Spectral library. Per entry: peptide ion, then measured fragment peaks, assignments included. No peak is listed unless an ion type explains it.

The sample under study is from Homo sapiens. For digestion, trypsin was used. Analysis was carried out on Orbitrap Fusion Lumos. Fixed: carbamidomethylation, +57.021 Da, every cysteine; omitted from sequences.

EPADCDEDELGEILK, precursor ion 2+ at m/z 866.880
(147.112,100%) = y1
(199.108,29%) = a2
(209.092,30%) = b2-H2O
(242.186,47%) = y2-H2O
(260.196,75%) = y2
(284.126,36%) = internal PAD
(373.281,49%) = y3
(395.155,62%) = b4-H2O
(559.346,90%) = y5
(672.424,46%) = y6
(801.479,52%) = y7
(916.501,50%) = y8
(1045.554,61%) = y9
(1160.575,97%) = y10
(1320.594,62%) = y11
Confidence: almost certain, 99%